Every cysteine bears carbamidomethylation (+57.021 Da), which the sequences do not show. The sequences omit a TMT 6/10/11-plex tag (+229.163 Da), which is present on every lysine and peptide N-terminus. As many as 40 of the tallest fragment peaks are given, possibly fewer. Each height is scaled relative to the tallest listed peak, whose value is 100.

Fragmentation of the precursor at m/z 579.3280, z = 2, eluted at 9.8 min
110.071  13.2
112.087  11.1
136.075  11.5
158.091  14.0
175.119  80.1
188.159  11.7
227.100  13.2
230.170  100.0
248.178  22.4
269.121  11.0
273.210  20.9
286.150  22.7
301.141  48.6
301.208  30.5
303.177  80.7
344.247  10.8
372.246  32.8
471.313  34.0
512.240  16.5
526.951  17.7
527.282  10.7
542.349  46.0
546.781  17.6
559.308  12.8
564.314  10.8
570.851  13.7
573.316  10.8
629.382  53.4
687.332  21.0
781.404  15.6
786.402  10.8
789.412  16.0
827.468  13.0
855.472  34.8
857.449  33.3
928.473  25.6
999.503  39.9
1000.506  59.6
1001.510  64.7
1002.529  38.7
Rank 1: AAVASPEQR [almost certain]
Elemental formula: C46[13C]4H85N14[15N]O16
Bonds covered: 7 of 8
Protein: Homeobox even-skipped homolog protein 2 (EVX2, A0A8V1A6N9)
Precursor neutral mass: 1156.641 Da
Residues the ladder does not order: P6-E7
Matched peaks: whole tag = 230.170 | y2+ = 303.177 | y1+ = 175.119 | b5+ = 629.382 | b4+ = 542.349 | b7+ = 855.472 | b3+ = 471.313 | y8+ = 857.449 | b2+ = 372.246 | b1+ = 301.208 | y2-NH3+ = 286.150 | y6+ = 687.332 | a1+ = 273.210 | y4-NH3+ = 512.240 | y1-NH3+ = 158.091 | imm(R-NH3) = 112.087 | y7+ = 786.402 | a2+ = 344.247

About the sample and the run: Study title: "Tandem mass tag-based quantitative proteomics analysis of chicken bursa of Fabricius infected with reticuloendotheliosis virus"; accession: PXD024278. The specimen is from Gallus gallus. Experimental condition: strain: specific-pathogen-free chicken; material: bursa of Fabricius; fraction: 8. Enzymatic digestion was performed using trypsin. MS instrument: Q Exactive Plus | fragmentation: HCD.